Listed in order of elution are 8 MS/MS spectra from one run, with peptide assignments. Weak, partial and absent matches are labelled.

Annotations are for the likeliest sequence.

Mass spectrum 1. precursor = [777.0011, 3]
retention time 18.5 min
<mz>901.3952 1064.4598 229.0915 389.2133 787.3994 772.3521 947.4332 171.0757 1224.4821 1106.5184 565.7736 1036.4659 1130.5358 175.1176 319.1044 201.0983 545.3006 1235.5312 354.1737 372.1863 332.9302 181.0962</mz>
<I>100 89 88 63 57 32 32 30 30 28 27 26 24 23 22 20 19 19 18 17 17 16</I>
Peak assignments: y3 = 389.2133 | y5 = 545.3006 | y8 = 787.3994 | y9 = 947.4332 | b7 = 772.3521 | b8 = 901.3952 | b9 = 1064.4598 | b10 = 1224.4821 | y3-NH3 = 372.1863 | a9 = 1036.4659 | int C[+57.0215]GT = 319.1044
Plausible peptides:
  [+57.0215]-GTGERVDEYC[+57.0215]GTC[+57.0215]GGQGVNQK (confidence 0.20)
  GTGERVD[+57.0215]EYC[+57.0215]GTC[+57.0215]GGQGVNQK (confidence 0.10)
  GTGE[+57.0215]RVDEYC[+57.0215]GTC[+57.0215]GGQGVNQK (confidence 0.10)

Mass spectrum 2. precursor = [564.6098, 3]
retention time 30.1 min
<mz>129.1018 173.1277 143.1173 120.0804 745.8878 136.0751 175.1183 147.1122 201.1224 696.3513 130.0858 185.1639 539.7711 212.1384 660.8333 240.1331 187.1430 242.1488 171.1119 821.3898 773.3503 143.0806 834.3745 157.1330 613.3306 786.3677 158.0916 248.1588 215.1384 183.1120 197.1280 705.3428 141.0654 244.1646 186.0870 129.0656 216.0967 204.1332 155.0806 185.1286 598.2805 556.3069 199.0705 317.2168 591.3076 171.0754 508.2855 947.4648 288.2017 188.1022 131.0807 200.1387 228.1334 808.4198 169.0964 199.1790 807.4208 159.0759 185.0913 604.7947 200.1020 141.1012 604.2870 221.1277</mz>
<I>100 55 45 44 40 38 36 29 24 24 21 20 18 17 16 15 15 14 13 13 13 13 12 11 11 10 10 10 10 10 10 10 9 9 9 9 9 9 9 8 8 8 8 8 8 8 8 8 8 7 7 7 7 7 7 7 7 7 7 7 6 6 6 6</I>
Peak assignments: y1 = 147.1122 | y3 = 317.2168 | y7 = 705.3428 | y8 = 834.3745 | y9 = 947.4648 | b2 = 216.0967 | y1-H2O = 129.1018 | y1-NH3 = 130.0858 | b2-NH3 = 199.0705 | a2 = 188.1022
Plausible peptides:
  NTDGVEKIEADSDGLK with an M+1 precursor (confidence 0.90)

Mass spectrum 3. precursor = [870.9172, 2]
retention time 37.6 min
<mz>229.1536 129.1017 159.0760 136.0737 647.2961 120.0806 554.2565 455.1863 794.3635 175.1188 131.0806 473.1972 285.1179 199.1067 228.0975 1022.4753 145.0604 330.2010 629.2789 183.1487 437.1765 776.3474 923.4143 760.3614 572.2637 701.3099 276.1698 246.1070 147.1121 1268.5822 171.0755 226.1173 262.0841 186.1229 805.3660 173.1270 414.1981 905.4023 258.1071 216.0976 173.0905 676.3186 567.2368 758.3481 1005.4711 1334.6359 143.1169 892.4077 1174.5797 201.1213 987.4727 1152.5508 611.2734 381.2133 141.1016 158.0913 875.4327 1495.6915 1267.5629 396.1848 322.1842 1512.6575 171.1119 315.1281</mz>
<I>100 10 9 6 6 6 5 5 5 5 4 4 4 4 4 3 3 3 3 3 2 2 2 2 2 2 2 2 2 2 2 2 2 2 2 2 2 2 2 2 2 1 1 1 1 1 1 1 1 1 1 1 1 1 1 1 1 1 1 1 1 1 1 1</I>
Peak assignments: y2 = 229.1536 | y3 = 330.2010 | b2 = 159.0760 | b3 = 246.1070 | b8 = 776.3474 | b9 = 923.4143 | b12 = 1267.5629 | b15 = 1512.6575 | b16²⁺ = 805.3660 | y12-NH3 = 1334.6359 | b3-H2O = 228.0975 | b4-H2O = 285.1179 | b6-H2O = 473.1972 | b7-H2O = 572.2637 | b9-H2O = 905.4023 | a2 = 131.0806 | int SG = 145.0604 | int TP-CO = 171.1119 | int TV-CO = 173.1270 | int TP = 199.1067 | int TV = 201.1213 | int ASG = 216.0976 | int FK = 276.1698 | imm(F) = 120.0806
Plausible peptides:
  SASGSTVE[+57.0215]FKDTGSTPI (confidence 0.25)
  SASGSTVEFKD[+57.0215]TGSTPI (confidence 0.20)
  SASGSTVEFK[+57.0215]DTGSTPI (confidence 0.05)

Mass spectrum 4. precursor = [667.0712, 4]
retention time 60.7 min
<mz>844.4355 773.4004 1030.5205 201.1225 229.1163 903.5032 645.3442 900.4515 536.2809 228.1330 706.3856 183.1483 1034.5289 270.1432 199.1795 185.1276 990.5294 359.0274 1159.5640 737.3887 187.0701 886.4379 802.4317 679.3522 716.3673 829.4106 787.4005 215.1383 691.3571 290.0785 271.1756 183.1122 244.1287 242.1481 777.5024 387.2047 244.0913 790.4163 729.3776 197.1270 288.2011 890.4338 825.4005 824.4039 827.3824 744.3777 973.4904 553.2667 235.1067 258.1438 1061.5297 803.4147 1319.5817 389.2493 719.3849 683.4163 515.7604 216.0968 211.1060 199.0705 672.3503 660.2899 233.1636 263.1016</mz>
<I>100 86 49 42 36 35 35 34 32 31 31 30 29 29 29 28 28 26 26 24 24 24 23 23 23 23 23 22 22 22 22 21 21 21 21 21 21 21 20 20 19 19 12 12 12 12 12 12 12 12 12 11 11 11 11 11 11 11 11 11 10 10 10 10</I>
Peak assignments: y2 = 288.2011 | y4 = 645.3442 | y6 = 773.4004 | y6²⁺ = 387.2047 | y7 = 844.4355 | y8 = 1030.5205 | y8²⁺ = 515.7604 | y9 = 1159.5640 | y10 = 1319.5817 | y10²⁺ = 660.2899 | b2 = 185.1276 | b7 = 737.3887 | b8 = 900.4515 | y2-NH3 = 271.1756 | b7-H2O = 719.3849
Plausible peptides:
  AISLHSQYIGEFC[+57.0215]EWAGAYH[+57.0215]LR (confidence 0.40)

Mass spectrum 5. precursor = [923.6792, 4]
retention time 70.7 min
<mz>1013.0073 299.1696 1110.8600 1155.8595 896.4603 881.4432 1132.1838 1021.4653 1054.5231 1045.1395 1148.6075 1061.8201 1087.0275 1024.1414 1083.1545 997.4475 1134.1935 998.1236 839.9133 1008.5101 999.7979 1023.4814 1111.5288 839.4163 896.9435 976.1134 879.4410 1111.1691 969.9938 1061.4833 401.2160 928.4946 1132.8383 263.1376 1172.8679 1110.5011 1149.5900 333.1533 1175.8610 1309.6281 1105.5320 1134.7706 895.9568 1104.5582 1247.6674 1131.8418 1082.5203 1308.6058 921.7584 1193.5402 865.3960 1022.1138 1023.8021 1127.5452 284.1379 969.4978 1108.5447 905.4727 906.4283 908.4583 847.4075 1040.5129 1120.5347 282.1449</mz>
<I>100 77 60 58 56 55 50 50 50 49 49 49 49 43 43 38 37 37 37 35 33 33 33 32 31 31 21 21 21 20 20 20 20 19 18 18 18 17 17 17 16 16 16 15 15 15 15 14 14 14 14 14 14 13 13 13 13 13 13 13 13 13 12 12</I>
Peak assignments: y7 = 881.4432 | y11 = 1308.6058 | y14²⁺ = 839.4163 | y15²⁺ = 895.9568 | y16²⁺ = 969.4978 | y17²⁺ = 1013.0073 | y25³⁺ = 997.4475 | y29³⁺ = 1131.8418 | y31³⁺ = 1193.5402 | b3 = 299.1696 | b10 = 1023.4814 | y19-NH3²⁺ = 1127.5452 | b3-NH3 = 282.1449 | b8-H2O = 847.4075 | int NAF = 333.1533 | y14²⁺ isotope = 839.9133 | y16²⁺ isotope = 969.9938 | y29³⁺ isotope = 1132.1838
Plausible peptides:
  INAFNAAYGTESC[+57.0215]VM[+15.9949]SFIVNRPSNEPGFYLER and a sodium ion in place of a proton (+21.982 Da), position not fixed by the fragments (confidence 0.40)

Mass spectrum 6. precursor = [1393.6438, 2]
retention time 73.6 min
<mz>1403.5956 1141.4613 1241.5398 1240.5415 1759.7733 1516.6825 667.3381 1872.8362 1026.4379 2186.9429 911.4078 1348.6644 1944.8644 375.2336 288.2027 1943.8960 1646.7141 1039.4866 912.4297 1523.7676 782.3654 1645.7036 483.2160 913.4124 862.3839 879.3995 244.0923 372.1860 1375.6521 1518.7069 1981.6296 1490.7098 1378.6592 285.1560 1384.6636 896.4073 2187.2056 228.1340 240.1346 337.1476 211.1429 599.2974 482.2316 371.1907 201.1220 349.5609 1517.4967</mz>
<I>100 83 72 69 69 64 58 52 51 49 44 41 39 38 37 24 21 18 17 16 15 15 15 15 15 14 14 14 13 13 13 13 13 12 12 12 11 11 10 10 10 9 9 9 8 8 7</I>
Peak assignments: y2 = 288.2027 | y3 = 375.2336 | y5 = 667.3381 | y6 = 782.3654 | y7 = 911.4078 | y8 = 1026.4379 | y9 = 1141.4613 | y10 = 1240.5415 | y11 = 1403.5956 | y12 = 1516.6825 | y13 = 1645.7036 | y14 = 1759.7733 | y15 = 1872.8362 | y16 = 1943.8960 | y18 = 2186.9429 | b3 = 285.1560 | b4 = 372.1860 | b5-H2O = 482.2316 | b5-NH3 = 483.2160 | b9-NH3 = 896.4073 | int LS = 201.1220 | int NL = 228.1340 | int NE = 244.0923 | y10 isotope = 1241.5398 | y13 isotope = 1646.7141
Plausible peptides:
  GNLSQVNEALNELYVDDEDYESLR with an M+1 precursor (confidence 0.98)

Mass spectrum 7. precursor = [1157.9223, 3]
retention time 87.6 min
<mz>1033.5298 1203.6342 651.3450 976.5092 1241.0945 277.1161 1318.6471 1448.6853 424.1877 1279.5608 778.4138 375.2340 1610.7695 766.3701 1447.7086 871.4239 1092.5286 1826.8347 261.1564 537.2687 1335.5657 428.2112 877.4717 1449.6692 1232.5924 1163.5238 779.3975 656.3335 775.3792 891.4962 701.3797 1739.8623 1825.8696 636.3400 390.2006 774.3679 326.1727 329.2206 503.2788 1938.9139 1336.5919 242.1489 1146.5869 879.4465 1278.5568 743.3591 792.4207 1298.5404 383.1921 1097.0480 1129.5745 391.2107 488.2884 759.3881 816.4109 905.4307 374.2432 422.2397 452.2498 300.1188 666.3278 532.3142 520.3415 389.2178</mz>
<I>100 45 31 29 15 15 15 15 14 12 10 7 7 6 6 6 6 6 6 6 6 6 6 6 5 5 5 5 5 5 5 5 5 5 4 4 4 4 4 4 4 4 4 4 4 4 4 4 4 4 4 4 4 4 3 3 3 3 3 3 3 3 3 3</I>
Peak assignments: y3 = 375.2340 | y5 = 651.3450 | y5²⁺ = 326.1727 | y6 = 766.3701 | y7 = 879.4465 | y8 = 976.5092 | y9 = 1033.5298 | y11 = 1203.6342 | y12 = 1318.6471 | y13 = 1447.7086 | y14 = 1610.7695 | y16 = 1825.8696 | y22²⁺ = 1241.0945 | b3 = 374.2432 | b4 = 503.2788 | b8 = 891.4962 | y10-NH3 = 1129.5745 | y22-NH3²⁺ = 1232.5924 | int VAA = 242.1489 | int FE = 277.1161 | int PSD = 300.1188 | int GPLD = 383.1921 | int FVAA = 389.2178 | int LFE = 390.2006 | int FEF = 424.1877 | int PSDK = 428.2112 | int LFEF = 537.2687
Plausible peptides:
  ILFEFVAAVPSDKDLSQYEDGIGPLDFESLR with an M+1 precursor (confidence 0.99)

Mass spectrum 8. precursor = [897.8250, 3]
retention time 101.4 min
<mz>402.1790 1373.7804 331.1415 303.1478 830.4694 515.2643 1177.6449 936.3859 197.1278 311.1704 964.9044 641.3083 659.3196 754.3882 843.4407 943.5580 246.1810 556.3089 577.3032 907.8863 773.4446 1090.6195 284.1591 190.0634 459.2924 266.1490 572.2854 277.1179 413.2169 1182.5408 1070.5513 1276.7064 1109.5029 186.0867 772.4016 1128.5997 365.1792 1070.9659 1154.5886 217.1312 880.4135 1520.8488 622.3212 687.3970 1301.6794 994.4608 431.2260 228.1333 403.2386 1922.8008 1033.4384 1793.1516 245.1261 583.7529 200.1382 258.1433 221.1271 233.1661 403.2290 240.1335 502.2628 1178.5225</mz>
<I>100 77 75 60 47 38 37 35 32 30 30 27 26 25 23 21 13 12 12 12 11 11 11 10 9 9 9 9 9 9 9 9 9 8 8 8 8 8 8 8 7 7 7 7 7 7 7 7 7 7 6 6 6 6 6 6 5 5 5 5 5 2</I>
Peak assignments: y2 = 246.1810 | y4 = 459.2924 | y7 = 773.4446 | y8 = 830.4694 | y9 = 943.5580 | y10 = 1090.6195 | y11 = 1177.6449 | y12 = 1276.7064 | y13 = 1373.7804 | y13²⁺ = 687.3970 | y14 = 1520.8488 | b2 = 331.1415 | b3 = 402.1790 | b4 = 515.2643 | b5 = 572.2854 | b6 = 659.3196 | b7 = 772.4016 | b8 = 843.4407 | b10 = 1070.5513 | b6-H2O = 641.3083 | b7-H2O = 754.3882 | b11-NH3 = 1154.5886 | b12-NH3 = 1301.6794 | a1 = 190.0634 | a2 = 303.1478 | int AN = 186.0867 | int PV = 197.1278 | int NL-CO = 200.1382 | int FP-CO = 217.1312 | int NL = 228.1333 | int IGS-H2O = 240.1335 | int FP = 245.1261 | int IGS = 258.1433 | int PVS-H2O = 266.1490 | int PVS = 284.1591 | int FPVS = 431.2260
Plausible peptides:
  [+57.0215]-C[+57.0215]LAIGSLANLTFPVSFLGSNLNVVK (confidence 0.75)

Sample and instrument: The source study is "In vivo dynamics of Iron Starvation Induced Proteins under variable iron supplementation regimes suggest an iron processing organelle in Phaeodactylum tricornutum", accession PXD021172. The sample derives from Phaeodactylum tricornutum. Sample details: material: cells. Digestion: trypsin. Data acquired on Q Exactive Plus.